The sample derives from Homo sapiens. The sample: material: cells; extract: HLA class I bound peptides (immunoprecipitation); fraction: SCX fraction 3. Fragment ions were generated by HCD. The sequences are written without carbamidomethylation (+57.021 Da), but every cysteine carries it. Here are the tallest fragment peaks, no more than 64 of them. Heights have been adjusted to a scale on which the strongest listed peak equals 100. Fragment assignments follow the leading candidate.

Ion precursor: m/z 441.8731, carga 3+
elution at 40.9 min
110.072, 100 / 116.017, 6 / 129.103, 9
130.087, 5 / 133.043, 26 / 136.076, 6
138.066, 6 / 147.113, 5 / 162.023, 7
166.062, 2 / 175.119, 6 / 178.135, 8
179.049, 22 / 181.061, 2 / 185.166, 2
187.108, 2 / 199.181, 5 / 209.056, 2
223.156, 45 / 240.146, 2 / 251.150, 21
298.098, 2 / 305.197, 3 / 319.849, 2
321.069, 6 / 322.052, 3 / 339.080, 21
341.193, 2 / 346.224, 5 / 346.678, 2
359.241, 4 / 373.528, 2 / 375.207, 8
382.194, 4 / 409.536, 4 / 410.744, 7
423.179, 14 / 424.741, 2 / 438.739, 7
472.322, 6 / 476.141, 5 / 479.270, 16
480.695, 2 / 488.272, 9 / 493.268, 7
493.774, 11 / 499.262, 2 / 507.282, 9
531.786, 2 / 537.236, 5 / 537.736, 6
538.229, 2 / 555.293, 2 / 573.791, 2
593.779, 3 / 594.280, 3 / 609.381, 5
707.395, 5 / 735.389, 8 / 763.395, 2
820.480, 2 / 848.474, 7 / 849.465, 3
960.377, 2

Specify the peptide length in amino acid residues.
10 amino acid residues.

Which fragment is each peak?
H immonium = 110.07, a_2 = 223.16, C(cam) immonium = 133.04, y_1 = 179.05, y_2 = 339.08, b_2 = 251.15, y_6++ = 423.18, NRVH internal = 507.28, b_6++ = 375.21, b_7 = 848.47, b_8++ = 493.27, y_8++ isotope = 537.74, y_2-H2O = 321.07, y_3 = 476.14, b_3-H2O = 346.22, y_8++ = 537.24, y_9++ isotope = 594.28, y_9++ = 593.78, y_7 = 960.38, IDNR internal = 499.26, a_7 = 820.48, HC internal = 298.10, b_7++ = 424.74, y_7++ = 480.70

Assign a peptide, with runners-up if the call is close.
1. HIIDNRVHCC 99%

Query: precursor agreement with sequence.
The theoretical value, m/z 441.8730, yields a relative error of +0.2 ppm.

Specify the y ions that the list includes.
y1, y2, y3, y6, y7, y8 and y9.

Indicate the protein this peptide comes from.
Septin-2 (SEPTIN2, Q15019), residues 140 to 149.